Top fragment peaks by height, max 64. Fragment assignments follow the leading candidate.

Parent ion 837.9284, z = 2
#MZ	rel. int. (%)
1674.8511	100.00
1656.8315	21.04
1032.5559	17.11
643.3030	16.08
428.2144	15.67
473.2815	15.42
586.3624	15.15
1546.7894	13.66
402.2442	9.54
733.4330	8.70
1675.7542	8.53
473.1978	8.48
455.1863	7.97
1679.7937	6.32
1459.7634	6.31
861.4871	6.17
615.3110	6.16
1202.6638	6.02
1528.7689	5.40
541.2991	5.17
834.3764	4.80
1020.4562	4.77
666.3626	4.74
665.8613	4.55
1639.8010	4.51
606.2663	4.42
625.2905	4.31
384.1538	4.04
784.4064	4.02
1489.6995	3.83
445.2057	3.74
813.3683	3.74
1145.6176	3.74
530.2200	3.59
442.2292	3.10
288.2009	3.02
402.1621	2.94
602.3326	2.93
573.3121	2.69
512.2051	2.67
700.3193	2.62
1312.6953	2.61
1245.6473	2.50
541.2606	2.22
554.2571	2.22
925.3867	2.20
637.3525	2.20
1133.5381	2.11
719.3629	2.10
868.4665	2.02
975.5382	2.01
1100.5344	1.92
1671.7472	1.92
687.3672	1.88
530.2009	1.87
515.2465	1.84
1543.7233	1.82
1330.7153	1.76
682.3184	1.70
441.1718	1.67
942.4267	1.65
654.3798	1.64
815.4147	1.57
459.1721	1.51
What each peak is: 288.20 -> y(2), 402.24 -> y(3), 473.28 -> y(4), 586.36 -> y(5), 733.43 -> y(6), 861.49 -> y(7), 975.54 -> y(8), 1032.56 -> y(9), 1202.66 -> y(11), 637.35 -> y(12)(2+), 1330.72 -> y(13), 665.86 -> y(13)(2+), 1459.76 -> y(14), 1546.79 -> y(15), 402.16 -> b(5), 473.20 -> b(6), 530.22 -> b(7), 643.30 -> b(8), 700.32 -> b(9), 942.43 -> b(11), 1528.77 -> y(15)-18, 384.15 -> b(5)-18, 455.19 -> b(6)-18, 512.21 -> b(7)-18, 625.29 -> b(8)-18, 682.32 -> b(9)-18, 925.39 -> b(11)-17, 445.21 -> a(6), 615.31 -> a(8), 1674.85 -> precursor, 666.36 -> y(13)(2+) M+1
Ranking:
* GASEGAGLGNQFLANIR, probability 0.99
Precursor mass error: -3.8 ppm
Matched intensity: 69%
Bonds covered: 14 of 16
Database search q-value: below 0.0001
Organism: Akkermansia muciniphila
Order taken from the database: G1-A2, I16-R17
Probably mixed in: LAQEVLWDISNEEK, 2+, precursor 837.42. Ions: 442.23 -> b(4), 541.30 -> b(5), 654.38 -> b(6), 834.38 -> y(7), 1020.46 -> y(8), 1133.54 -> y(9)

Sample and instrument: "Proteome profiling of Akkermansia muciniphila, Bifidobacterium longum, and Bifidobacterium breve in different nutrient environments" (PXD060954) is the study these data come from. Sample species: Akkermansia muciniphila ATCC BAA-835. Sample details: strain: ATCC BAA-835; treatment: monoculture; medium: BHI base medium; material: cell pellet; time: 24 h. Digestion of the proteins employed trypsin. MS instrument: timsTOF Pro.